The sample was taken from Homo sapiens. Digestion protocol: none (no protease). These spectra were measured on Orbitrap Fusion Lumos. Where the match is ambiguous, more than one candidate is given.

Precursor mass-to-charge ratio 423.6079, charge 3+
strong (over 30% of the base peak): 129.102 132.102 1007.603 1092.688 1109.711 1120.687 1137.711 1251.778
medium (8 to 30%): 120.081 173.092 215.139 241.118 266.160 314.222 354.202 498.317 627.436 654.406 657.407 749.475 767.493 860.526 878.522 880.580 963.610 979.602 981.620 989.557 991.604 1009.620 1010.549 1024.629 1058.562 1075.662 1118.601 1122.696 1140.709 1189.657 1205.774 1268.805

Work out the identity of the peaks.
b9-NH3: 1120.687
a9: 1109.711
y1: 132.102
b8-NH3: 1007.603
b9: 1137.711
y5: 657.407
imm. F: 120.081
y9: 1140.709
b8: 1024.629
y9-H2O: 1122.696
parent: 1268.805
b3-NH3: 354.202
b7-NH3: 860.526
b2-NH3: 241.118

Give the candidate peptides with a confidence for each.
KELLKHKFIL
Assignment confidence: high, 99%

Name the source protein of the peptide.
Serine/threonine-protein kinase 24 (STK24, Q9Y6E0), residues 278 to 287.

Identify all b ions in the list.
b8 and b9.

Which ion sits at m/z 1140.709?
The annotation at m/z 1140.709 is y9, which stands for the last 9 residues (ELLKHKFIL), charge 1+.

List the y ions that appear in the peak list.
y1, y5 and y9.